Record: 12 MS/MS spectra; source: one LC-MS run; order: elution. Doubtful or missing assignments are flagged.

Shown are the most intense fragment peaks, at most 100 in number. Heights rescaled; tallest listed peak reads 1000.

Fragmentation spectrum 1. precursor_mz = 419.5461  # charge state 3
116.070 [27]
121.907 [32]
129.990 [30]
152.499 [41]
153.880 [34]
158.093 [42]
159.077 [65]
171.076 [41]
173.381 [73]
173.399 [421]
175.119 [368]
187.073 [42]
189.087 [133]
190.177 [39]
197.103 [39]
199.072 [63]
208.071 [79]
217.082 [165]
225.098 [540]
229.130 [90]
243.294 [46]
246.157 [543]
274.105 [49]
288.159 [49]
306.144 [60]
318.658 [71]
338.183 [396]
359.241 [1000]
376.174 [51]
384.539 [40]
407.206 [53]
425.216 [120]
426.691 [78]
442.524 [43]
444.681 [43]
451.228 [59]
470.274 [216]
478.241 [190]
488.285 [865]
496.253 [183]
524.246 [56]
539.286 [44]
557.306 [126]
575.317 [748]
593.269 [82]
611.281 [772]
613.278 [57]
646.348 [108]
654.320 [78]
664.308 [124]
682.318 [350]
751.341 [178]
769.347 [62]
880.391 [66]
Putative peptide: SHLSADASEIAR
P(correct): 99%
Other possibilities: none found
Cleavages seen: 10 of 11; Residues the ladder does not order: S1-H2
Explained peaks: 158.093 = y1-NH3, 159.077 = int(SA), 175.119 = y1, 187.073 = int(AD), 189.087 = int(SE-CO), 197.103 = a2, 199.072 = int(SE-H2O), 217.082 = int(SE), 225.098 = b2, 229.130 = y2-NH3, 246.157 = y2, 274.105 = int(SAD), 288.159 = y5++, 306.144 = b6++, 338.183 = b3, 359.241 = y3, 376.174 = b8-H2O++, 407.206 = b4-H2O, 425.216 = b4, 451.228 = y9-H2O++, 470.274 = y4-H2O, 478.241 = b5-H2O, 488.285 = y4, 496.253 = b5, 557.306 = y5-H2O, 575.317 = y5, 593.269 = b6-H2O, 611.281 = b6, 646.348 = y6, 654.320 = a7, 664.308 = b7-H2O, 682.318 = b7, 751.341 = b8-H2O, 769.347 = b8, 880.391 = b9-H2O

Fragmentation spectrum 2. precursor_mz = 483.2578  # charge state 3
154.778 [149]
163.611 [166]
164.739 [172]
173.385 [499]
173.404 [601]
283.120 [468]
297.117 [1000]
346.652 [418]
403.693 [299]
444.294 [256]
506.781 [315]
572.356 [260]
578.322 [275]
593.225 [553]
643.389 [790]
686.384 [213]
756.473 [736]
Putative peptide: HSC(cam)AHVLAQAVVR
P(correct): 90%
Other possibilities: none found
Cleavages seen: 5 of 12; Residues the ladder does not order: H1-H5, A10-R13
Explained peaks: 297.117 = b5++, 346.652 = b6++, 444.294 = y4, 572.356 = y5, 593.225 = b5, 643.389 = y6, 756.473 = y7

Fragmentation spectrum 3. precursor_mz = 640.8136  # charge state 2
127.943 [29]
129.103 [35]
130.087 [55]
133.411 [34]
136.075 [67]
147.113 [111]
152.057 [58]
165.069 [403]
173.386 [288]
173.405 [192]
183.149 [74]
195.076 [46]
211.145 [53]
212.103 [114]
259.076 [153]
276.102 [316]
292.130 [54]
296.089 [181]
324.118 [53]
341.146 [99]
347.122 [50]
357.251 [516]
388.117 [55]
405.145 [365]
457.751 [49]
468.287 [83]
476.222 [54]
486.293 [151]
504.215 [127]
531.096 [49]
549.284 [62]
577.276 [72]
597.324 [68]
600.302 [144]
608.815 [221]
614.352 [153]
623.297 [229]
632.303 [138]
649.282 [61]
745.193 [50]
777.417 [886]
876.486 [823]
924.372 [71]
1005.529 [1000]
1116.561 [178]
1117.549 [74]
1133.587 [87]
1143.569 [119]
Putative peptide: M(ox)QEVYQEPIK
P(correct): 99%
Other possibilities: none found
Cleavages seen: 8 of 9; Residues the ladder does not order: P8-I9
Explained peaks: 129.103 = y1-H2O, 130.087 = y1-NH3, 136.075 = imm Y, 147.113 = y1, 183.149 = int(PI-CO), 211.145 = int(PI), 212.103 = b2-CH4SO, 259.076 = b2-NH3, 276.102 = b2, 292.130 = int(YQ), 341.146 = b3-CH4SO, 357.251 = y3, 388.117 = b3-NH3, 405.145 = b3, 468.287 = y4-H2O, 476.222 = a4, 486.293 = y4, 504.215 = b4, 597.324 = y5-NH3, 608.815 = parent-CH4SO++, 614.352 = y5, 632.303 = parent-NH3++, 777.417 = y6, 876.486 = y7, 924.372 = b7, 1005.529 = y8, 1116.561 = y9-NH3, 1133.587 = y9

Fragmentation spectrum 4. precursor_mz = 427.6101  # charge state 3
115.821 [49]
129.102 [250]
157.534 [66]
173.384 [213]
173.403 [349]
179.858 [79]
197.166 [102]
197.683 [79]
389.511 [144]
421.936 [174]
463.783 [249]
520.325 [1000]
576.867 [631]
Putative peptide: KIIGSRPIQLR
P(correct): 90%
Other possibilities: none found
Cleavages seen: 3 of 10; Residues the ladder does not order: G4-R11
Explained peaks: 421.936 = parent-NH3+++, 463.783 = y8++, 520.325 = y9++, 576.867 = y10++

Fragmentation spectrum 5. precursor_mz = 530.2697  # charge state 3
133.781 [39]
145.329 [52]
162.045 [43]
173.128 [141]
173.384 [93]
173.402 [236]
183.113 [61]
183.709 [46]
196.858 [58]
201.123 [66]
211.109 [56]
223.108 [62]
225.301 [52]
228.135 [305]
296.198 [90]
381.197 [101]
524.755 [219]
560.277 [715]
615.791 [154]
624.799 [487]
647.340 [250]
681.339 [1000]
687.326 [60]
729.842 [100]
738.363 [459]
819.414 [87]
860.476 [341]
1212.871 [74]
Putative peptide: LNLEAATDDEVSRR
P(correct): 90%
Other possibilities: none found
Cleavages seen: 6 of 13; Residues the ladder does not order: A6-D8, D9-R14
Explained peaks: 211.109 = b2-NH3, 228.135 = b2, 381.197 = y6++, 524.755 = y9++, 560.277 = y10++, 615.791 = y11-H2O++, 624.799 = y11++, 681.339 = y12++, 729.842 = y13-NH3++, 738.363 = y13++

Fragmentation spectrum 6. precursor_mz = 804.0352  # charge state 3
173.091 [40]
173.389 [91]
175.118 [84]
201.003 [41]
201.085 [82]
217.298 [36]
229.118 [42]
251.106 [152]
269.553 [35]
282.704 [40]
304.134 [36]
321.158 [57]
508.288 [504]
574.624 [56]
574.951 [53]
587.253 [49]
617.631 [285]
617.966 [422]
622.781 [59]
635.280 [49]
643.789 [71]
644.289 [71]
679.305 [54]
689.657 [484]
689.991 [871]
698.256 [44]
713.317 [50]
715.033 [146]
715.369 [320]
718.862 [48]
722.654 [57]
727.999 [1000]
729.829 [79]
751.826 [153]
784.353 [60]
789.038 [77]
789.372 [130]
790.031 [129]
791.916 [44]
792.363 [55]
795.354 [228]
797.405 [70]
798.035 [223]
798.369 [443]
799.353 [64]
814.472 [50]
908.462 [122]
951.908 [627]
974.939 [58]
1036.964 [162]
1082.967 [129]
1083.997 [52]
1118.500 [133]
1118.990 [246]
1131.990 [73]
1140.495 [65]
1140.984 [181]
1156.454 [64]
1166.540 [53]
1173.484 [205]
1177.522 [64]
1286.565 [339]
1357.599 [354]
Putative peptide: IDDTDEERNREEWVDGIYR
P(correct): 90%
Other possibilities: none found
Cleavages seen: 8 of 18; Residues the ladder does not order: I1-D2, T4-R8, N9-R10, W13-D15, G16-I17
Explained peaks: 175.118 = y1, 229.118 = b2, 321.158 = y2-NH3, 508.288 = y4, 622.781 = b10++, 689.657 = y16+++, 689.991 = y16+++ isotope, 718.862 = y11++, 727.999 = y17+++, 751.826 = b12++, 798.035 = parent-H2O+++, 798.369 = parent-NH3+++, 908.462 = y7, 951.908 = b15++, 974.939 = y15-NH3++, 1036.964 = b17++, 1082.967 = y17-NH3++, 1118.500 = b18++, 1140.495 = y18-NH3++, 1166.540 = y9

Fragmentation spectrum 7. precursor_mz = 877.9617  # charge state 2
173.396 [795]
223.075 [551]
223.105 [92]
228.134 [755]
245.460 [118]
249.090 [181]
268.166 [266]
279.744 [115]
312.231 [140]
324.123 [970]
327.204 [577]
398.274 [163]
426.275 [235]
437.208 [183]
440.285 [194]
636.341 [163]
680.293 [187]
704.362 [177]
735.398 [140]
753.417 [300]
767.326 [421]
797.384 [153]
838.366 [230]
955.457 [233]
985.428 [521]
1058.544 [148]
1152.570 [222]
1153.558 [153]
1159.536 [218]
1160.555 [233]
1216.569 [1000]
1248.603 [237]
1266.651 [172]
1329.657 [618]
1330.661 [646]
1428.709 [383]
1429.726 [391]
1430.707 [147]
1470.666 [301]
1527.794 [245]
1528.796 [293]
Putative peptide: VQVVLGGFSAGM(ox)FDAIK
P(correct): 90%
Other possibilities: none found
Cleavages seen: 7 of 16; Residues the ladder does not order: V1-Q2, G7-F8, S9-A10, G11-K17
Explained peaks: 228.134 = b2, 312.231 = int(VVL), 327.204 = b3, 398.274 = a4, 426.275 = b4, 440.285 = int(QVVL), 797.384 = y7, 955.457 = y9, 1152.570 = y12-CH4SO, 1159.536 = y11, 1216.569 = y12, 1329.657 = y13, 1330.661 = y13 isotope, 1428.709 = y14, 1527.794 = y15, 1528.796 = y15 isotope

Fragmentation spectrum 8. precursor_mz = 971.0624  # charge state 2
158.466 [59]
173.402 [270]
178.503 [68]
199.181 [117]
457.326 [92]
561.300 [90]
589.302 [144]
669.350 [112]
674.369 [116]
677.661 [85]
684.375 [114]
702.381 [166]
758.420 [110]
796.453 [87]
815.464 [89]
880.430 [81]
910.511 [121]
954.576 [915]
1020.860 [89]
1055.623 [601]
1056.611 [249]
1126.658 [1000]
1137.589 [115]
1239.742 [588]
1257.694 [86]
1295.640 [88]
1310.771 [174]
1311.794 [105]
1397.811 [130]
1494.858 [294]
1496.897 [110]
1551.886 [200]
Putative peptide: LIYGPSAIATPANAITVLR
P(correct): 90%
Other possibilities: none found
Cleavages seen: 8 of 18; Residues the ladder does not order: L1-Y3, P11-R19
Explained peaks: 199.181 = a2, 684.375 = b7-H2O, 702.381 = b7, 815.464 = b8, 954.576 = y9, 1055.623 = y10, 1126.658 = y11, 1239.742 = y12, 1310.771 = y13, 1397.811 = y14, 1494.858 = y15, 1551.886 = y16

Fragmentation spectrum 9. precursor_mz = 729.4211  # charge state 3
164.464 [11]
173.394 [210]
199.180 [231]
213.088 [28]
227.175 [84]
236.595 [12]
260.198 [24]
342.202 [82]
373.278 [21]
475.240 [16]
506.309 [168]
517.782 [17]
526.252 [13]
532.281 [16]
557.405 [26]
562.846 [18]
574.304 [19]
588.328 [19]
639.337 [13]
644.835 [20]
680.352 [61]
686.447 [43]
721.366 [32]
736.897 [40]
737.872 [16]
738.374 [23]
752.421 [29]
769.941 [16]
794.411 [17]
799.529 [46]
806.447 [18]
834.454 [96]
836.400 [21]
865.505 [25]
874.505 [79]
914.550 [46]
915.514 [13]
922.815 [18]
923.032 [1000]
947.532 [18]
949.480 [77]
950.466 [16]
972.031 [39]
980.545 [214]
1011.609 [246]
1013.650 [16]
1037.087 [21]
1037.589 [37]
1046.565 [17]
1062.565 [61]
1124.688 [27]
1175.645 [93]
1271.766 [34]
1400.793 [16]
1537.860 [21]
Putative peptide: LLDPPLHEFLPDIEALLIK
P(correct): 99%
Other possibilities: none found
Cleavages seen: 15 of 18; Residues the ladder does not order: P5-L6, A15-L16, I18-K19
Explained peaks: 199.180 = a2, 213.088 = int(DP), 227.175 = b2, 260.198 = y2, 342.202 = b3, 373.278 = y3, 506.309 = y9++, 526.252 = int(PDIEA), 557.405 = y5, 562.846 = y10++, 588.328 = b10++, 639.337 = int(PDIEAL), 686.447 = y6, 721.366 = int(PPLHEF), 799.529 = y7, 865.505 = y15-H2O++, 874.505 = y15++, 914.550 = y8, 923.032 = y16++, 972.031 = y17-NH3++, 980.545 = y17++, 1011.609 = y9, 1037.087 = y18++, 1037.589 = y18++ isotope, 1062.565 = b9, 1124.688 = y10, 1175.645 = b10, 1271.766 = y11, 1400.793 = y12, 1537.860 = y13

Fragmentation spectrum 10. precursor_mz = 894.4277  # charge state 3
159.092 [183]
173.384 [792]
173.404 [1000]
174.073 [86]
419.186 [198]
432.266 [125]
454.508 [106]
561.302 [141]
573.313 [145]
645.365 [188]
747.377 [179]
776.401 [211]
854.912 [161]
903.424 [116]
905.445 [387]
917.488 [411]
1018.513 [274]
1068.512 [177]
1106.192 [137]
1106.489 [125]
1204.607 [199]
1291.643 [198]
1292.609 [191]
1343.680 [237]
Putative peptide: VYNPVWTNPDGFSWIEMLLDER
P(correct): 90%
Other possibilities: none found
Cleavages seen: 8 of 21; Residues the ladder does not order: V1-V5, W6-F12, D20-R22
Explained peaks: 159.092 = imm W, 419.186 = y3, 573.313 = b5, 645.365 = y5, 776.401 = y6, 905.445 = y7, 1018.513 = y8, 1204.607 = y9, 1291.643 = y10

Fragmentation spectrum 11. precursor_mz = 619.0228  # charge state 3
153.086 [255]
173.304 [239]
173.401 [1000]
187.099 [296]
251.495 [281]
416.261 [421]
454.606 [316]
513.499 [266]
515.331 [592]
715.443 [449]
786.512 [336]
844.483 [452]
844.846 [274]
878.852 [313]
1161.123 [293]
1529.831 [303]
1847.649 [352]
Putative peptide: TIEVALEGVVETVVALGR
P(correct): 60%
Other possibilities: none found
Explained peaks: 416.261 = y4, 515.331 = y5, 715.443 = y7, 844.483 = y8

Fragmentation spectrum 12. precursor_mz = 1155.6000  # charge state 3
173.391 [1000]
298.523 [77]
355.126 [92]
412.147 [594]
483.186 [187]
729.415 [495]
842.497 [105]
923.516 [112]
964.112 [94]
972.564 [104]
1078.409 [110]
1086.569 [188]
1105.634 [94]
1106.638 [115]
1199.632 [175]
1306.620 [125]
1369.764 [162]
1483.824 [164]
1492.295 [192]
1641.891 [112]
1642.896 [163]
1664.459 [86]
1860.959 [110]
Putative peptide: (pyro)-QDQGAPLSVAEQVVSIFAGTNGLLDELPVADVTK
P(correct): 90%
Other possibilities: none found
Cleavages seen: 11 of 33; Residues the ladder does not order: Q1-Q3, P6-V13, V14-A18, G19-T20, G22-L23, D25-E26, P28-K34
Explained peaks: 355.126 = b3, 412.147 = b4, 483.186 = b5, 729.415 = y7, 842.497 = y8, 1086.569 = y10, 1199.632 = y11, 1306.620 = b13, 1369.764 = y13, 1483.824 = y14, 1641.891 = y16, 1642.896 = y16 isotope

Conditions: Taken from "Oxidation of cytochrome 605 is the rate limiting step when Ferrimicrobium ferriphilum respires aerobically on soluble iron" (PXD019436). The sample was obtained from Ferrimicrobium acidiphilum DSM 19497. Experimental condition: run type: fraction series; strain: DSM 19497; material: cells; fraction: basic reverse phase fraction 04. Peptides were generated by digestion with trypsin. Note that the data were acquired on Orbitrap Fusion with HCD fragmentation.